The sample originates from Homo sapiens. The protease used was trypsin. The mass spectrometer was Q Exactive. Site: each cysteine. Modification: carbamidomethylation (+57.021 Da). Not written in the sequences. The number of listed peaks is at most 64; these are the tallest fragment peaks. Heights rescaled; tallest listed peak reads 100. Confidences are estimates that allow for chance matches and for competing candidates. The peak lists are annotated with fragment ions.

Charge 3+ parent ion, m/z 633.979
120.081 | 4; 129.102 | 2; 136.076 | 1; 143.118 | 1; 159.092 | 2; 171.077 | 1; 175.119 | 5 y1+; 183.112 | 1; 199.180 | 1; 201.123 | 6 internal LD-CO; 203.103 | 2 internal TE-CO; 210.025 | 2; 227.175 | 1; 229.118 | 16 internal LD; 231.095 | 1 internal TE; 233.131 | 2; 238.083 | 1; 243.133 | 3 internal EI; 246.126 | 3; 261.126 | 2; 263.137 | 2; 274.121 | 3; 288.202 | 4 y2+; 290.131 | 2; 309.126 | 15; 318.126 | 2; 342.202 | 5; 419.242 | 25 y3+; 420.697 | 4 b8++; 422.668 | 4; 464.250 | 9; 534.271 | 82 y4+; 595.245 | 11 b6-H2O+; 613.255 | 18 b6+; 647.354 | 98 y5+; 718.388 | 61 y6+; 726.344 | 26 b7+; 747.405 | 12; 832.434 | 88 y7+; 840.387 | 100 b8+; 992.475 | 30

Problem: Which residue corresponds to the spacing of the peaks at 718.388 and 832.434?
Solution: Observed 114.046, residue mass 114.043, matched to asparagine (N).

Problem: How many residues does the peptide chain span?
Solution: Length: 17 residues.

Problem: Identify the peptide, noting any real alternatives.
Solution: SGTHTEINLDNAIDMIR
Assignment confidence: 99%

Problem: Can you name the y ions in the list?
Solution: y1, y2, y3, y4, y5, y6 and y7.

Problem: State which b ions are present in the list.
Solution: b6, b7 and b8.

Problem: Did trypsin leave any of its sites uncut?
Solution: None were missed.